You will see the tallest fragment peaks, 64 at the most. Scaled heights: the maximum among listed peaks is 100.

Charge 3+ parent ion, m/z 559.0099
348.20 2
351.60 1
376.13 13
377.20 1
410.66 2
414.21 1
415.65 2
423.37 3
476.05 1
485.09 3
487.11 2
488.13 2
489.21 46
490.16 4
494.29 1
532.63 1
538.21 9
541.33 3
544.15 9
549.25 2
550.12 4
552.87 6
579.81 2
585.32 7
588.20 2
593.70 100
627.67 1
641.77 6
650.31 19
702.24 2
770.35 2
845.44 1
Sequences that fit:
  (tmt)-TLSNSLQNVIK(tmt), probability 99%
Chemical formula: C68[13C]8H133N17[15N]2O22 | Share of listed intensity explained: 80% | Protein's organism: Mus musculus
Ions assigned:
m/z 376.13: y1+
m/z 489.21: y2+
m/z 588.20: y3+
m/z 415.65: y5++
m/z 423.37: b6++
m/z 487.11: b7++
m/z 544.15: b8++
m/z 593.70: b9++
m/z 650.31: b10++
m/z 552.87: p-H2O+++
m/z 377.20: y1+ iso1
m/z 490.16: y2+ iso1

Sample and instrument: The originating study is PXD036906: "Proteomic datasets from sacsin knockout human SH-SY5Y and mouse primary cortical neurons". Organism: Mus musculus. The peptides result from digestion with trypsin. Peptide fragmentation: CID. Fragment masses are of low resolution, good to about 0.5 m/z.